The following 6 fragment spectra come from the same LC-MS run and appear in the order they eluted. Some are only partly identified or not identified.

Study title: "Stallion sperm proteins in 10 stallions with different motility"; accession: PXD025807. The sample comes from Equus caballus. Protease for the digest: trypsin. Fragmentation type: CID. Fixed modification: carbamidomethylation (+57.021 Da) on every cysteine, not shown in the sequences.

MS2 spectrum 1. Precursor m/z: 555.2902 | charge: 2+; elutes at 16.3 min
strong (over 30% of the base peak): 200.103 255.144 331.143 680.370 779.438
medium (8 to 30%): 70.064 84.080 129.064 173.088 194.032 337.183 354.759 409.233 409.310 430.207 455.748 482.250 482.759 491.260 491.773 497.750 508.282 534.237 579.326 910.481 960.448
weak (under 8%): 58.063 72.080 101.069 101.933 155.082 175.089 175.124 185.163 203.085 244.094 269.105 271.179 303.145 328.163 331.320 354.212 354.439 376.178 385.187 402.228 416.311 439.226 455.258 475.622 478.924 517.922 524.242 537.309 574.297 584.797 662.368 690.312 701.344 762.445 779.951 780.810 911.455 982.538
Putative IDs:
1) GAAMVTAVAYR (confidence 99%)
Share of listed intensity explained: 55%; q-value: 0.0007; Stretches of unproven order: G1-A2, V8-R11
Matched peaks: 72.08 V immonium; 101.07 a2; 129.06 b2; 175.09 int(AM-CO); 200.10 b3; 203.09 int(AM); 303.15 a4; 331.14 b4; 430.21 b5; 455.75 y8^2; 482.25 y9-H2O^2; 482.76 y9-NH3^2; 491.26 y9^2; 508.28 y4; 579.33 y5; 662.37 y6-H2O; 680.37 y6; 779.44 y7; 910.48 y8

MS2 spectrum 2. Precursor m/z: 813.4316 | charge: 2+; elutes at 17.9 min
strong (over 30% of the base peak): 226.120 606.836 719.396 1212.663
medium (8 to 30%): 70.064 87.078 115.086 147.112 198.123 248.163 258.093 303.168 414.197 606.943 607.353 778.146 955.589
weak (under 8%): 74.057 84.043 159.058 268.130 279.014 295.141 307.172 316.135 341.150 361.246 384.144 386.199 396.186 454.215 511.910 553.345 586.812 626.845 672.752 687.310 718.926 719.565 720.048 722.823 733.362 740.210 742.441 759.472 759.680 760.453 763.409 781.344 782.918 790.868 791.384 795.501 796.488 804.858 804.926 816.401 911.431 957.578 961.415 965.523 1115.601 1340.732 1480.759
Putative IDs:
1) TSPQPCPVPTVTITK (confidence 99%)
Share of listed intensity explained: 64%; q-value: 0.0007; Stretches of unproven order: T1-S2, P7-V8, P9-T12
Matched peaks: 70.06 P immonium; 147.11 y1; 198.12 int(PQ-CO); 226.12 int(PQ); 248.16 y2; 258.09 int(PC); 268.13 b3-H2O; 361.25 y3; 396.19 b4-H2O; 414.20 b4; 454.22 int(PCPV); 606.84 y11^2; 719.40 y13^2; 742.44 y7-NH3; 759.47 y7; 804.93 precursor-NH3^2; 955.59 y9; 1115.60 y10; 1212.66 y11; 1340.73 y12

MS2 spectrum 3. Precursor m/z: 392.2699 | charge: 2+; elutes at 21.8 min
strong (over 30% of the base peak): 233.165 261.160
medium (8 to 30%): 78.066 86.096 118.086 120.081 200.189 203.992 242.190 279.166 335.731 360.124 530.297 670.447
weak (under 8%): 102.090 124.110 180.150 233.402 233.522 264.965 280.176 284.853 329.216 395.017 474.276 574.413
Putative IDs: none found

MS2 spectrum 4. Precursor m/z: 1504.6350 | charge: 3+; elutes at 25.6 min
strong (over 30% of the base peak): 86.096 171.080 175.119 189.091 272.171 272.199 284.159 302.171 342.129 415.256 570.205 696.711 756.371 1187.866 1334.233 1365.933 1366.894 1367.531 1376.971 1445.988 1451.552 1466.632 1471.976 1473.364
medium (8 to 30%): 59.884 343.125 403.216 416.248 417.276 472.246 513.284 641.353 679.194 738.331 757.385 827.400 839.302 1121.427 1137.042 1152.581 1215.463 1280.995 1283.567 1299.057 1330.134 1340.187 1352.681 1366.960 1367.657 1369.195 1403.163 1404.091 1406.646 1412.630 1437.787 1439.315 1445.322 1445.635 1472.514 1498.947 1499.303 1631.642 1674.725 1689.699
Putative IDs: no reliable match

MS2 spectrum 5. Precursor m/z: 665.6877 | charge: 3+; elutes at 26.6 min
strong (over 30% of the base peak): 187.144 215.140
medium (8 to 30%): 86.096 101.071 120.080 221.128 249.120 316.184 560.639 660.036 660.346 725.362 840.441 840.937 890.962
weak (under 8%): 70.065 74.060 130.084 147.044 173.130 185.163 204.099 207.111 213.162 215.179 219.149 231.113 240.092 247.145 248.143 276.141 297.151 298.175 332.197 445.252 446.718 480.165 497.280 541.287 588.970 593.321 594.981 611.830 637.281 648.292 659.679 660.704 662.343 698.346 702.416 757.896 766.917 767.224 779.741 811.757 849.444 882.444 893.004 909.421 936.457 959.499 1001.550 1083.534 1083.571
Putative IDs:
1) TITFQQFQEAVKELGQK (confidence 90%)
Share of listed intensity explained: 54%; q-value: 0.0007; Stretches of unproven order: T1-I2, Q5-Q8, E9-V11, K12-L14, G15-Q16
Matched peaks: 74.06 y1^2; 86.10 L/I immonium; 101.07 Q immonium; 120.08 F immonium; 130.08 y1-NH3; 187.14 a2; 215.14 b2; 298.18 b3-H2O; 316.18 b3; 332.20 y3; 445.25 b4-H2O; 659.68 precursor-H2O^3; 702.42 y6; 757.90 y13-H2O^2; 766.92 y13^2; 840.44 y14^2; 840.94 y14^2+i; 882.44 y15-NH3^2; 890.96 y15^2; 1001.55 y9

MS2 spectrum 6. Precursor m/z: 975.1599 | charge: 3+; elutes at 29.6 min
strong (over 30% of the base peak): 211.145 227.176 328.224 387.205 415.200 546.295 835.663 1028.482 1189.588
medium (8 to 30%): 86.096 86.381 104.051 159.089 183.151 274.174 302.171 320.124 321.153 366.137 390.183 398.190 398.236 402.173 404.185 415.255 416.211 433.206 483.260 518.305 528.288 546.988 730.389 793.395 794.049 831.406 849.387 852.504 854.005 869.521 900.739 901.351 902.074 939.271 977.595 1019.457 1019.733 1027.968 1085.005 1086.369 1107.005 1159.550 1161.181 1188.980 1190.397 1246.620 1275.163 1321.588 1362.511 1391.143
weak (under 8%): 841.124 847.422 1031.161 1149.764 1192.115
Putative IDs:
1) MSTLLPLLPNSCPLDVSHAICSIGDGR (confidence 60%)
Matched peaks: 86.10 L/I immonium; 104.05 M immonium; 302.17 int(STL); 320.12 b3; 328.22 int(TLL); 404.19 y4; 415.20 b4-H2O; 415.26 int(STLL); 433.21 b4; 528.29 b5-H2O; 546.30 b5; 869.52 b8; 1019.46 y19-NH3^2; 1027.97 y19^2; 1189.59 y22^2